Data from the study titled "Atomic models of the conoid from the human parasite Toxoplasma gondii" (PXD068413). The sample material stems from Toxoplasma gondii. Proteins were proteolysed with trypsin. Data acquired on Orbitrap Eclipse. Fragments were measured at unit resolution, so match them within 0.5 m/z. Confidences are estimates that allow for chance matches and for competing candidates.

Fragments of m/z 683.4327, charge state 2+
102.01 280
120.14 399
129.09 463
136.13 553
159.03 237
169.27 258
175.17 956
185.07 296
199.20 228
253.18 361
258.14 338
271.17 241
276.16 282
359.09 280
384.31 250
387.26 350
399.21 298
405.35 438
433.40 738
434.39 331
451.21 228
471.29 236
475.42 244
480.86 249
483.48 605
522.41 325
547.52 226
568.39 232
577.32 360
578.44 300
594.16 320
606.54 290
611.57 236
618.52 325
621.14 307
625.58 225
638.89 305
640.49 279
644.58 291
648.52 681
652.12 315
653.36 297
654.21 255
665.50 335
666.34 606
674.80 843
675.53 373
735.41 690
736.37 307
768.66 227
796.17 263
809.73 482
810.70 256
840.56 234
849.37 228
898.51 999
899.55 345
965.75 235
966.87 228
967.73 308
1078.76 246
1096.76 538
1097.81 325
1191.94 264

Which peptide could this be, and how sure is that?
LRESAPLVVLLR [99%]

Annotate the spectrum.
y1+	175.17
prec-H2O++	674.80
b9++ or y4-NH3+	483.48
y10+	1096.76
y7+	809.73
y7++	405.35
b2-NH3+	253.18
y10+ isotope	1097.81
y9+	967.73
b3+	399.21
b11+	1191.94
y7+ isotope	810.70
y3-NH3+ or b7++	384.31
b10+	1078.76
y2-NH3+	271.17
b9+	965.75

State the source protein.
Ribosomal protein RPS4 (TGRH88_023100, A0A7J6KF30), residues 87 to 98.

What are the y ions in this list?
y1, y7, y9 and y10.

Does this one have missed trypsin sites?
1 missed: after R2.